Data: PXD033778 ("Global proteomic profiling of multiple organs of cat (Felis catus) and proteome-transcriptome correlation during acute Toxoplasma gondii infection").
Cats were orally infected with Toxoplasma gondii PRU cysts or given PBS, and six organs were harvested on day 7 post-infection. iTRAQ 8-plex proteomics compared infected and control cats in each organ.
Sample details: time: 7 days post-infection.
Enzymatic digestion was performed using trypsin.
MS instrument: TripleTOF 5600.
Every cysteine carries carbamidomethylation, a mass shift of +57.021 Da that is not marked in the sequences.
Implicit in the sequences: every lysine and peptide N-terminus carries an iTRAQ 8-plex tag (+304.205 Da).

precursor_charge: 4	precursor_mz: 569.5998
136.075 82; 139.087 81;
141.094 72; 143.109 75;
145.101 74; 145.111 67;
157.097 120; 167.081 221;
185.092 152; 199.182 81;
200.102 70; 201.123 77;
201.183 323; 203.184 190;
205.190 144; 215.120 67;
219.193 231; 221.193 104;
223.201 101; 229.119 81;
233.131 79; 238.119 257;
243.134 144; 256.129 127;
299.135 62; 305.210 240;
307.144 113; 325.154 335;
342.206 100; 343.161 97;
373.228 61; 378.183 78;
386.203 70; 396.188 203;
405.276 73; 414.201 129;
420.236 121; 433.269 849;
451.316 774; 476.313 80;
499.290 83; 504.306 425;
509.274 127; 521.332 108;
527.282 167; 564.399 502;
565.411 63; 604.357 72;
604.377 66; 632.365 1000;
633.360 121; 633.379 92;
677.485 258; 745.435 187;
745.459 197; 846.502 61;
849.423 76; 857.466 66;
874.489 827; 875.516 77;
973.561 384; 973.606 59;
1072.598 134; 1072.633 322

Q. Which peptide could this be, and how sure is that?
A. QAQIEVVPSASALIIK
Confidence: secure
Also possible: none close

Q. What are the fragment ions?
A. 157.097 PS-CO internal | 167.081 PS-H2O internal | 185.092 PS internal | 200.102 AQ internal | 201.123 EV-CO internal | 229.119 EV internal | 238.119 PSA-H2O internal | 243.134 IE internal | 256.129 PSA internal | 305.210 intact tag | 343.161 PSAS internal | 405.276 a1 | 433.269 b1 | 451.316 y1 | 476.313 a2 | 504.306 b2 | 527.282 PSASAL internal | 564.399 y2 | 632.365 b3 | 677.485 y3 | 857.466 b5-NH3 | 874.489 b5 | 973.561 b6 | 1072.633 b7

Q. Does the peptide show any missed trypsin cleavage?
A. None.

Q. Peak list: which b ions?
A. b1, b2, b3, b5, b6 and b7.

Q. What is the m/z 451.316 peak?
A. Identity of m/z 451.316: y1 - the last residue (K), charge 1+.

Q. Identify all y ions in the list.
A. y1, y2 and y3.